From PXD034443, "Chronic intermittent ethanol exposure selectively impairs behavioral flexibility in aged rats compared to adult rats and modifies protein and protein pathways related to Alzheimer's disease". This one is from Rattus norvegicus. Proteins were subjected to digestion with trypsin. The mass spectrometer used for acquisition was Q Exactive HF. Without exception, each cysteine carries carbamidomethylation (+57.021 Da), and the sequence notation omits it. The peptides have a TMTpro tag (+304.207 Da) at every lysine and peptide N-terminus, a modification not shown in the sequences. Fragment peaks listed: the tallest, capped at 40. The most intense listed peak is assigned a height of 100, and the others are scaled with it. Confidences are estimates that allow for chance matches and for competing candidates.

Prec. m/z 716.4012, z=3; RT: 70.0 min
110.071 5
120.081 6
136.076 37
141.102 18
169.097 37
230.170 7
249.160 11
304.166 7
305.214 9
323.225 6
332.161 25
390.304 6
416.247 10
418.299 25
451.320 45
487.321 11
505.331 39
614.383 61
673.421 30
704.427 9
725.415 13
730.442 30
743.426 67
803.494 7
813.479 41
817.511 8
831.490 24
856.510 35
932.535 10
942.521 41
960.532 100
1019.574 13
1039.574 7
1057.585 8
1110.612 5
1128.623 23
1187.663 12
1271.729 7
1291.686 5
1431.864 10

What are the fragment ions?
{"451.320": "y1 +K", "614.383": "y2 +Y", "743.426": "y3 +E", "856.510": "y4 +I", "1019.574": "y5 +Y", "1187.663": "y7 +PA", "418.299": "b1 +I", "505.331": "b2 +S", "673.421": "b4 +PA", "730.442": "b5 +G", "831.490": "b6 +T", "960.532": "b7 +E", "1057.585": "b8 +P", "1128.623": "b9 +A", "1291.686": "b10 +Y", "725.415": "y3-H2O", "487.321": "b2-H2O", "813.479": "b6-H2O", "942.521": "b7-H2O", "1039.574": "b8-H2O", "1110.612": "b9-H2O", "390.304": "a1", "803.494": "a6", "932.535": "a7", "141.102": "int. PA-CO", "169.097": "int. PA", "332.161": "int. PAY", "136.076": "imm Y", "305.214": "intact tag"}

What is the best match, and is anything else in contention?
1) ISPAGTEPAYIEYK (confidence 99%)

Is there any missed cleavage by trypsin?
There are none.

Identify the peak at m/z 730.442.
The identity of the m/z 730.442 peak is b5: the first 5 residues (ISPAG), charge 1+.

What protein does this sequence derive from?
Disco-interacting protein 2 homolog B (Dip2b, A0ABK0M0J6), residues 503 to 516.

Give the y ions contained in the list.
y1, y2, y3, y4, y5 and y7.